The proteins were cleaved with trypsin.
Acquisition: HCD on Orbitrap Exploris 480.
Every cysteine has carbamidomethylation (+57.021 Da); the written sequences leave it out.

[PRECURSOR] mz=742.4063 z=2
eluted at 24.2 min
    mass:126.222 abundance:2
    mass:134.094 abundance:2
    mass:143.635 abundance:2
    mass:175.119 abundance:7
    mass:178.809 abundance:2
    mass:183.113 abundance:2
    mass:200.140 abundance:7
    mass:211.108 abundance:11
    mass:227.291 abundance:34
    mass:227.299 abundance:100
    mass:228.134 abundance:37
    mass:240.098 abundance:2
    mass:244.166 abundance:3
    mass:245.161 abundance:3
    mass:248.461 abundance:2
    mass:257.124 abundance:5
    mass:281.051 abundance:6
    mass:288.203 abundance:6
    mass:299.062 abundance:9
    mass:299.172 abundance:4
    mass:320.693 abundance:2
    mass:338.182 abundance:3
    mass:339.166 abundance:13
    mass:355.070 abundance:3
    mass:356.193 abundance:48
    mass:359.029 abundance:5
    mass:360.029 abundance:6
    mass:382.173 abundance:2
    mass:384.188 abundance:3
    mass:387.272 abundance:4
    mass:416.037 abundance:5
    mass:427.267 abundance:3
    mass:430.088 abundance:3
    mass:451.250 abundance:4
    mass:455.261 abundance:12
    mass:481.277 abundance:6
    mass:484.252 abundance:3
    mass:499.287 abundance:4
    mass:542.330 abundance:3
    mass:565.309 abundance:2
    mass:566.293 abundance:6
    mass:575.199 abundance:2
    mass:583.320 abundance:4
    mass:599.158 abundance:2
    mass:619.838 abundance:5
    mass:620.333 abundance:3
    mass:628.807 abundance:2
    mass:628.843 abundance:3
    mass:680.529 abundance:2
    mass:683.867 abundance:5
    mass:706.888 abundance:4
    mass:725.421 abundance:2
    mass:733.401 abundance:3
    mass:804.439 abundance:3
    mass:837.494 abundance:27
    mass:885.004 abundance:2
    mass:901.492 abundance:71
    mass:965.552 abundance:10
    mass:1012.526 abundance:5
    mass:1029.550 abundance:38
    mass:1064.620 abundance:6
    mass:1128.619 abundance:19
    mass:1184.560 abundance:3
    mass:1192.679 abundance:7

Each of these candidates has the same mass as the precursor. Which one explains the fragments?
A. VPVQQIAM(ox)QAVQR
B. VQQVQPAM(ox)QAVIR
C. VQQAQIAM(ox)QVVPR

Candidate B. Matching the b and y ions to the spectrum gives 1 for A, 14 for B and 5 for C.

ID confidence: 99%
Labelled peaks: y1 (175.119) | a2 (200.140) | b2-NH3 (211.108) | b2 (228.134) | int(QQ) (257.124) | y2 (288.203) | int(QAV) (299.172) | b3-H2O (338.182) | b3-NH3 (339.166) | b3 (356.193) | y3 (387.272) | a4 (427.267) | y8++ (451.250) | b4 (455.261) | int(QQVQ) (484.252) | b5-H2O (565.309) | b5-NH3 (566.293) | b5 (583.320) | y11-NH3++ (620.333) | y11++ (628.843) | y6 (733.401) | y7 (804.439) | y8-CH4SO (837.494) | y8 (901.492) | y9-CH4SO (965.552) | y9-NH3 (1012.526) | y9 (1029.550) | y10-CH4SO (1064.620) | y10 (1128.619) | y11-CH4SO (1192.679)